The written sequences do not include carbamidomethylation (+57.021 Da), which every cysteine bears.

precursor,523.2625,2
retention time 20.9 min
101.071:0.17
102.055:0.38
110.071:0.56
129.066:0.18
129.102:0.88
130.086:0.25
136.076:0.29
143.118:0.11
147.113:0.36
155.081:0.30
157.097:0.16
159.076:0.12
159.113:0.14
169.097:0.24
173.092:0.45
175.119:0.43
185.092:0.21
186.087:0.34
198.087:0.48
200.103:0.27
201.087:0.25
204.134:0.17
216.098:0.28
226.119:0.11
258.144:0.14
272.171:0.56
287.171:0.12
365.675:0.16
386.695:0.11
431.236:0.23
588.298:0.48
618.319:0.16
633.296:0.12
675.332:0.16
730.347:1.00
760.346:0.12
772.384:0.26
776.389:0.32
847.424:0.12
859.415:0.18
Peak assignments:
y1 +K	147.113
y2 +G	204.134
y6	588.298
y7 +S	675.332
y8 +P	772.384
y8++	386.695
y9 +S	859.415
y1-H2O	129.102
y1-NH3	130.086
b2-H2O	169.097
a2	159.113
Assignment: VSSPSPATDGK
Confidence in the match: 0.99
Modified residues: none; Calculated mass: 1044.5088 Da; Precursor error: +1.6 ppm; Bonds covered: 6 of 10; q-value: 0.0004; Protein match: PHD finger protein 20-like protein 1 (PHF20L1, A8MW92); Residues: 431-441; Protein's organism: Homo sapiens; Neutral mass: 1044.510 Da

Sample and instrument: The material is from Homo sapiens. Conditions of this sample: strain: VCaP; material: prostate cancer cell line. The digesting enzyme was trypsin. Note that the data were acquired on Q Exactive Plus with HCD fragmentation.